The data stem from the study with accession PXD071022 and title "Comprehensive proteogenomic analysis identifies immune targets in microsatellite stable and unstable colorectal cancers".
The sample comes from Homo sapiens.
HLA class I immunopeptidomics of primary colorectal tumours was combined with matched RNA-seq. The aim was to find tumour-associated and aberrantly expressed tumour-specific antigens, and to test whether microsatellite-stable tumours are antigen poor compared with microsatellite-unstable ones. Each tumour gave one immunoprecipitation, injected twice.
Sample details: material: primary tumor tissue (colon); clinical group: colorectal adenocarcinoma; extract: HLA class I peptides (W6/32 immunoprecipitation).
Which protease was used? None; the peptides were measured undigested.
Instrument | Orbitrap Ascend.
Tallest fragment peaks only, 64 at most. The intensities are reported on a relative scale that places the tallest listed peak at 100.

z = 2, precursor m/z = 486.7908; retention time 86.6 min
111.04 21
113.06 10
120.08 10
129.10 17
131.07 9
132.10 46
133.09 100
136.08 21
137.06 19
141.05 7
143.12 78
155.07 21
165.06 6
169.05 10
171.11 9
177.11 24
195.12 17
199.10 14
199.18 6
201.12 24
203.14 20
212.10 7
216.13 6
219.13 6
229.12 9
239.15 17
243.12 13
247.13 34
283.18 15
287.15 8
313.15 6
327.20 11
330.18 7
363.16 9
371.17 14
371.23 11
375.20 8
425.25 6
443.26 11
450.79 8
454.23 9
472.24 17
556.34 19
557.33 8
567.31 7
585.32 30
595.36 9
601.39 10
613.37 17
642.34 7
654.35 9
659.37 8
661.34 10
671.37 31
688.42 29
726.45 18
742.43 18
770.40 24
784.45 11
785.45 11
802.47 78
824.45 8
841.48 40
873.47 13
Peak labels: 132.10 (y1), 143.12 (a2), 171.11 (b2), 229.12 (y2-H2O), 247.13 (y2), 330.18 (int(NSK)), 443.26 (int(LNSK)), 595.36 (b6-H2O), 601.39 (y5), 613.37 (b6), 688.42 (y6), 726.45 (b7), 784.45 (y7-H2O), 785.45 (y7-NH3), 802.47 (y7), 824.45 (b8-NH3), 841.48 (b8)
Proposed peptides:
* GLNSKLLDI [high, 99%]
Modifications: none | Bond coverage: 6 of 8 | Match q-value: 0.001 | Organism: Homo sapiens | Order not fixed by the main ion series: G1-L2, K5-L6